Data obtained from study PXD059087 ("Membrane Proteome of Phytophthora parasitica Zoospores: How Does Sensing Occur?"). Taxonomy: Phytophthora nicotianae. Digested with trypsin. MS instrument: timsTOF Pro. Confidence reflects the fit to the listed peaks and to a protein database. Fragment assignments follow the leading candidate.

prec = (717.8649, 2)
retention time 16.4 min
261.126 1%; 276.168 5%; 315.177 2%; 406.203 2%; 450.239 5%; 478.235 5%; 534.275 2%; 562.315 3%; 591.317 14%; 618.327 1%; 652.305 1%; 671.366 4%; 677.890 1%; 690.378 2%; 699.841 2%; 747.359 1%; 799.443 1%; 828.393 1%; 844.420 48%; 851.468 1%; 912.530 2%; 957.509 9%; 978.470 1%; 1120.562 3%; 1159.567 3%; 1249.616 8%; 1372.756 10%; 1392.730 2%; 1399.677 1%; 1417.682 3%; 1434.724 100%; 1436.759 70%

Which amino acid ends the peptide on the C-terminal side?
Arginine (R).

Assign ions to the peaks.
276.168 [y2], 450.239 [a4], 478.235 [b4], 591.317 [b5], 618.327 [y5], 747.359 [y6], 844.420 [y7], 957.509 [y8], 1120.562 [y9], 1159.567 [b10], 1249.616 [y10], 1434.724 [parent]

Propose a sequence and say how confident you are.
GKEYLPENLDTR (0.99)